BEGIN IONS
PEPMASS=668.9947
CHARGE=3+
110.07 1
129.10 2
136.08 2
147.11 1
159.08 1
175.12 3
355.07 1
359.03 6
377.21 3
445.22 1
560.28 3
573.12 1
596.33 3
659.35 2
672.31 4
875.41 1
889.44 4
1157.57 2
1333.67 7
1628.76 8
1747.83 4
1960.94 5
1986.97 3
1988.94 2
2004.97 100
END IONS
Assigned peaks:
y1	175.12
y3	377.21
y9^2	560.28
y11	1333.67
y15	1747.83
b6	672.31
b10	1157.57
b14	1628.76
precursor	2004.97
Proposed sequence: TRGQNDTLRDVEQDTTR (90%)
Modified residues: none; Formula: C78H133N29O33; Calculated mass: 2003.9621 Da; Precursor error: +0.1 ppm; Backbone bonds with an ion: 6 of 16; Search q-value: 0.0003; From protein: Uncharacterized protein (Tb07.26A24.930, Q57X63); Position in protein: 2-18

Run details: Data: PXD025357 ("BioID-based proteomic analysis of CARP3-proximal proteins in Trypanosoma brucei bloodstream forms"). The sample is from Trypanosoma brucei. Sample details: material: cells; time: bloodstream form. Digestion protease: trypsin. Which instrument? Q Exactive. Fragment peaks have been charge-reduced to 1+ wherever their charge could be determined.